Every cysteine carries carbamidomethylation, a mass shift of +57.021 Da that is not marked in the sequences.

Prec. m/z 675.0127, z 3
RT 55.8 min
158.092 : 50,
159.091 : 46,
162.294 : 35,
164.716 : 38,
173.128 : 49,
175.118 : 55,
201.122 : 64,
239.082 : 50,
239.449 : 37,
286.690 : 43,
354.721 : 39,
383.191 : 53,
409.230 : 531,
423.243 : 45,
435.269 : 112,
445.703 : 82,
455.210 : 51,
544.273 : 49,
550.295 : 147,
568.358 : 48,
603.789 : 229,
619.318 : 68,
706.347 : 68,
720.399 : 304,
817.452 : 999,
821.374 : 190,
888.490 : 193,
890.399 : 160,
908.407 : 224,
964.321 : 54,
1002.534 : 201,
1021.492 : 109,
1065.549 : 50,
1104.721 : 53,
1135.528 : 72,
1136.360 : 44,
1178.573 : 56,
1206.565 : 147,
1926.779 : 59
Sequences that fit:
- FRDSISDSLNAPGIDLFR	99%
Modifications: none | Formula: C89H139N25O29 | Theoretical neutral mass: 2022.0171 Da | Intensity explained: 85% | Backbone bonds with an ion: 11 of 17 | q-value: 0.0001 | From protein: ATP-dependent RNA helicase DeaD (deaD, A0R2A4) | Location: 402-419 | Species: Mycolicibacterium smegmatis | Observed mass: 2022.016 Da
Peak labels:
* 158.092 = y1-NH3
* 173.128 = internal SI-CO
* 175.118 = y1
* 201.122 = internal SI
* 383.191 = internal PGID
* 409.230 = y7^2+
* 435.269 = y3
* 445.703 = b8-H2O^2+
* 550.295 = y4
* 603.789 = b11^2+
* 619.318 = b5
* 706.347 = b6
* 720.399 = y6
* 817.452 = y7
* 821.374 = b7
* 888.490 = y8
* 890.399 = b8-H2O
* 908.407 = b8
* 1002.534 = y9
* 1021.492 = b9
* 1135.528 = b10
* 1178.573 = a11
* 1206.565 = b11

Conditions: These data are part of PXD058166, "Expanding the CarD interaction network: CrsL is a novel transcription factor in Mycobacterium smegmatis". Species: Mycolicibacterium smegmatis. enzyme=trypsin. Instrument: Orbitrap Fusion Lumos (fragmentation by HCD).